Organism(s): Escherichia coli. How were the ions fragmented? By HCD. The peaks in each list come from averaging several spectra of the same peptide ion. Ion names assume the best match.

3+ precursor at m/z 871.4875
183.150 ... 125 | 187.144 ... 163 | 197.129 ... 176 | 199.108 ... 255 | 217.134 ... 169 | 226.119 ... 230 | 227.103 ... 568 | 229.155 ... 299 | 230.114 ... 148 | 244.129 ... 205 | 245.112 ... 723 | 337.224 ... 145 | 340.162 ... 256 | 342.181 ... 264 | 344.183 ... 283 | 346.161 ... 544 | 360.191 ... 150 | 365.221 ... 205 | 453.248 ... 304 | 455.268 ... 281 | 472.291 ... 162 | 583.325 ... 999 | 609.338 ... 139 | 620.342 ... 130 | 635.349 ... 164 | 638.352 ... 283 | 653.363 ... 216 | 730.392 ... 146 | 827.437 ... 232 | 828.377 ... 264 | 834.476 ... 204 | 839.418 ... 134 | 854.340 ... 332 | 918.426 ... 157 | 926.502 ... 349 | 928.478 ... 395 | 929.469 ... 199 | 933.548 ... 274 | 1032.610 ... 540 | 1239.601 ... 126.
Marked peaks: b7 730.392, y6-H2O 827.437, y6-NH3 828.377, y7-H2O 926.502, b18-NH3 2+ 933.548
Best hit: VMALLTTLAVADDIKLVDWLQQR [60%]